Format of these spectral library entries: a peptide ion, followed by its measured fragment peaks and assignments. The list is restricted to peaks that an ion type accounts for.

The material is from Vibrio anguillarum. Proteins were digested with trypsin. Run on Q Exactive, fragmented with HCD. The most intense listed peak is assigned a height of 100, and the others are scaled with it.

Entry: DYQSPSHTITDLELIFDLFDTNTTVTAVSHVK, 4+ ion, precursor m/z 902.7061
251.10: 77% a2+
261.16: 15% internal-IF
263.10: 49% internal-FD
279.10: 26% b2+
292.13: 14% internal-YQ
312.16: 6% internal-ITD-H2O
324.17: 19% internal-VSH
330.17: 15% internal-ITD
356.22: 13% internal-LEL
358.16: 10% internal-DLE
364.15: 11% internal-FDT
376.19: 100% internal-IFD
383.24: 21% y3+
389.15: 6% b3-H2O+
407.16: 27% b3+
470.27: 88% y4+
489.27: 14% internal-LIFD
491.21: 10% internal-DLFD
494.19: 12% b4+
523.25: 6% internal-FDLF
569.34: 22% y5+
623.27: 30% b11++
640.38: 28% y6+
671.31: 10% b12-NH3++
679.81: 20% b12++
735.82: 10% b13-NH3++
741.43: 55% y7+
744.34: 26% b13++
760.39: 13% y14++
840.49: 34% y8+
865.44: 11% y16-H2O++
941.54: 30% y9+
947.98: 11% y17++
948.48: 18% y17++ M+1
1029.46: 11% b9+
1042.59: 22% y10+
1130.51: 6% b10+
1156.63: 17% y11+
1245.54: 32% b11+
1257.68: 16% y12+
1258.69: 18% y12+ M+1
1372.71: 15% y13+
1373.71: 20% y13+ M+1
1487.67: 24% b13+
1488.67: 25% b13+ M+1
1519.77: 19% y14+
Confidence: 0.99

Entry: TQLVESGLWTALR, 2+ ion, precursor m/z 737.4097
102.06: 6% imm. E
158.09: 4% y1-NH3+
159.09: 9% imm. W
175.12: 26% y1+
202.12: 4% a2+
212.10: 8% b2-H2O+
213.09: 5% b2-NH3+
230.11: 100% b2+
240.13: 9% internal-SGL-H2O
258.14: 11% internal-SGL
325.19: 10% b3-H2O+
326.17: 4% b3-NH3+
343.20: 27% b3+
460.29: 4% y4+
646.37: 4% y5+
816.48: 5% y7+
903.51: 9% y8+
1032.55: 13% y9+
1131.61: 8% y10+
1244.70: 7% y11+
Confidence: 0.99

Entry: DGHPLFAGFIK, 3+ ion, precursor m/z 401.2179
84.08: 10% imm. K-NH3
86.10: 53% imm. L/I
88.04: 5% a1+
110.07: 18% imm. H
120.08: 100% imm. F
129.10: 14% y1-H2O+
130.09: 11% y1-NH3+
147.11: 26% y1+
177.10: 5% internal-GF-CO
183.15: 4% internal-PL-CO
195.09: 4% internal-GH
204.14: 1% y3++
205.10: 4% internal-GF
211.14: 3% internal-PL
235.12: 3% internal-HP
242.19: 2% y2-H2O+
260.20: 11% y2+
276.13: 9% internal-FAG
292.10: 4% b3-H2O+
310.11: 18% b3+
407.17: 4% b4+
407.27: 2% y3+
464.29: 11% y4+
492.26: 5% a5+
520.25: 9% b5+
535.32: 8% y5+
639.33: 2% a6+
667.32: 3% b6+
Confidence: 0.99

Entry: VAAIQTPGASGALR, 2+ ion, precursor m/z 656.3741
101.07: 24% imm. Q
129.07: 6% internal-GA
143.12: 17% a2+
157.13: 29% internal-AI-CO
171.11: 61% b2+
175.12: 23% y1+
185.13: 11% internal-AI
212.10: 10% internal-QT-H2O
230.11: 11% internal-QT
242.15: 100% b3+
256.17: 6% internal-AAI
313.19: 6% internal-AIQ
325.19: 7% internal-IQT-H2O
327.24: 17% a4+
343.20: 6% internal-IQT
355.23: 8% b4+
364.71: 11% y8++
406.23: 4% y9-H2O++
470.25: 3% y10-H2O++
503.29: 5% y5+
631.35: 6% y7+
711.38: 3% y8-NH3+
728.41: 75% y8+
829.45: 25% y9+
939.50: 6% y10-H2O+
940.49: 9% y10-NH3+
957.51: 23% y10+
Confidence: 0.99